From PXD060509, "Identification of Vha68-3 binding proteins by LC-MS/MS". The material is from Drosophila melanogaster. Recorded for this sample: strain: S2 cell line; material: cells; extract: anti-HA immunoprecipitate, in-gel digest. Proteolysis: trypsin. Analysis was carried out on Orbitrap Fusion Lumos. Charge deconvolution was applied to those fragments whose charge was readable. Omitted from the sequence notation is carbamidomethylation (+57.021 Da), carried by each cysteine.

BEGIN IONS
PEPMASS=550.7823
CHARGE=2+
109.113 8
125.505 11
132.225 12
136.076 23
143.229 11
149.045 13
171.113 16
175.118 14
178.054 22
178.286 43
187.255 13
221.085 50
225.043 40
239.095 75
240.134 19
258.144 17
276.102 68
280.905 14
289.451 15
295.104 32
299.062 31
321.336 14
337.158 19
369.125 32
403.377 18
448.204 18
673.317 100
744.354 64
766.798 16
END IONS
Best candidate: LGSVAPQGEDK (confidence 0.99)
PTMs: none | Calculated mass: 1099.5510 Da | Taxon: Drosophila melanogaster | Observed mass: 1099.550 Da
Matched peaks:
171.113 b2
240.134 b3-H2O
258.144 b3
337.158 y6(2+)
448.204 y4
673.317 y6
744.354 y7